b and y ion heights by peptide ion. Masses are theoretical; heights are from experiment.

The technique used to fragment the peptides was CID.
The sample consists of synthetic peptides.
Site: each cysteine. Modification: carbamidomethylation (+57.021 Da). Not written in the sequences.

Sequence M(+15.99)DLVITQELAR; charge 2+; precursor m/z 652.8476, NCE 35
246.16	68	y2
263.07	128	b2
359.20	58	y6 2+
359.24	58	y3
376.15	493	b3
415.74	1	y7 2+
465.27	3	y8 2+
475.22	444	b4
488.28	106	y4
521.82	6	y9 2+
579.33	4	y10 2+
588.31	242	b5
616.34	134	y5
689.35	44	b6
717.39	569	y6
817.41	38	b7
830.47	999	y7
929.54	451	y8
946.46	32	b8
1042.63	85	y9
1059.54	62	b9
1130.58	51	b10
1157.65	9	y10

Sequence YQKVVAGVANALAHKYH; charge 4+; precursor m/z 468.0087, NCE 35
156.08	32	y1
219.12	1	y5 3+
260.15	5	b4 2+
292.13	113	b2
309.68	68	b5 2+
318.50	3	y8 3+
319.14	18	y2
328.17	32	y5 2+
342.18	51	y9 3+
345.20	100	b6 2+
373.71	55	b7 2+
375.21	93	y10 3+
384.71	24	y6 2+
394.21	100	y11 3+
417.89	234	y12 3+
420.22	75	b3
420.23	75	y7 2+
423.25	117	b8 2+
447.24	19	y3
450.91	37	y13 3+
458.77	20	b9 2+
477.25	165	y8 2+
483.94	7	y14 3+
512.77	999	y9 2+
515.79	14	b10 2+
519.29	85	b4
526.64	170	y15 3+
551.31	38	b11 2+
562.30	236	y10 2+
569.32	55	y16 3+
584.29	38	y4
590.81	869	y11 2+
607.85	10	b12 2+
618.36	115	b5
626.33	608	y12 2+
643.37	1	b13 2+
655.33	43	y5
675.87	25	y13 2+
689.40	58	b6
711.90	4	b14 2+
725.40	30	y14 2+
746.42	83	b7
768.42	11	y6
775.94	4	b15 2+
789.45	1	y15 2+
839.45	2	y7
845.49	21	b8
853.48	1	y16 2+
916.53	3	b9
953.50	2	y8

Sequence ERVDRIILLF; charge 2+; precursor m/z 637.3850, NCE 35
279.17	49	y2
286.15	40	b2
328.68	65	b5 2+
385.22	43	b3
392.25	3	y3
441.76	129	b7 2+
445.28	1	y7 2+
498.30	308	b8 2+
500.25	285	b4
505.34	8	y4
554.85	530	b9 2+
572.86	999	y9 2+
618.42	6	y5
656.35	12	b5
769.43	8	b6
774.52	313	y6
882.52	10	b7
889.55	28	y7
988.62	92	y8
995.60	17	b8
1108.68	7	b9

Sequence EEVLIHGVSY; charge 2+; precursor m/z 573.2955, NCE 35
182.08	248	y1
259.09	60	b2
269.11	999	y2
338.18	1	y6 2+
358.16	40	b3
361.20	1	b6 2+
368.18	6	y3
389.71	2	b7 2+
394.72	47	y7 2+
425.20	108	y4
439.24	8	b8 2+
444.25	68	y8 2+
471.24	34	b4
482.76	74	b9 2+
508.77	4	y9 2+
562.26	403	y5
584.33	21	b5
675.35	285	y6
721.39	36	b6
778.41	8	b7
788.43	263	y7
877.48	522	b8
887.50	134	y8
964.51	120	b9
1016.54	2	y9

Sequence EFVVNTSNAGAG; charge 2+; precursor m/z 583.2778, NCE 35
204.10	95	y3
275.14	109	y4
277.12	100	b2
376.19	420	b3
389.18	145	y5
475.26	864	b4
476.21	947	y6
577.26	142	y7
589.30	227	b5
690.35	716	b6
691.30	999	y8
777.38	178	b7
790.37	366	y9
889.44	23	y10
891.42	192	b8
962.46	339	b9
1019.48	485	b10
1036.51	3	y11

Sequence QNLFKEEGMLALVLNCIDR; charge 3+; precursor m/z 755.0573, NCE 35
243.11	36	b2
282.13	6	y4 2+
290.15	89	y2
316.18	15	b5 2+
339.16	9	y5 2+
356.19	17	b3
395.70	20	y6 2+
403.23	66	y3
445.22	26	b7 2+
445.23	26	y7 2+
473.74	18	b8 2+
501.77	42	y8 2+
503.26	59	b4
537.29	40	y9 2+
539.26	53	b9 2+
563.26	192	y4
593.83	30	y10 2+
595.80	99	b10 2+
631.32	421	b11 2+
631.36	421	b5
659.35	84	y11 2+
677.30	900	y5
687.86	569	b12 2+
687.87	569	y12 2+
737.39	830	b13 2+
760.40	19	b6
790.39	582	y6
793.93	999	b14 2+
816.91	69	y14 2+
850.96	305	b15 2+
880.96	81	y15 2+
889.44	364	b7
889.46	364	y7
930.97	148	b16 2+
946.46	26	b8
954.49	36	y16 2+
1002.54	200	y8
1011.03	127	y17 2+
1045.03	402	b18 2+
1073.58	65	y9
1077.50	41	b9
1186.66	10	y10
1190.59	34	b10
1261.62	46	b11
1317.70	1	y11
1374.71	22	b12
1374.72	22	y12
1473.78	8	b13
1503.77	1	y13
1760.90	2	y15

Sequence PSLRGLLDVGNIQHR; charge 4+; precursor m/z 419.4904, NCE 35
147.42	12	y3 3+
156.59	18	y2 2+
175.12	107	y1
185.09	45	b2
185.11	45	y4 3+
220.62	19	y3 2+
223.13	6	y5 3+
227.64	33	b4 2+
242.13	20	y6 3+
256.15	9	b5 2+
275.16	7	y7 3+
277.16	137	y4 2+
312.18	434	y2
313.50	91	y8 3+
334.19	90	y5 2+
351.19	27	y9 3+
362.70	137	y6 2+
369.24	96	b7 2+
388.89	37	y10 3+
407.89	51	y11 3+
412.23	446	y7 2+
426.75	453	b8 2+
440.24	609	y3
454.28	32	b4
469.74	212	y8 2+
476.28	168	b9 2+
497.62	313	y13 3+
500.95	84	b14 3+
504.80	212	b10 2+
511.30	23	b5
526.63	999	y14 3+
553.32	259	y4
561.82	868	b11 2+
611.34	25	y11 2+
618.36	112	b12 2+
624.38	70	b6
667.36	51	y5
682.39	23	b13 2+
689.39	4	y12 2+
724.38	54	y6
737.47	53	b7
745.93	3	y13 2+
789.45	2	y14 2+
823.45	3	y7
852.49	65	b8
938.48	9	y8
951.56	8	b9
1008.58	28	b10
1051.56	1	y9
1122.63	10	b11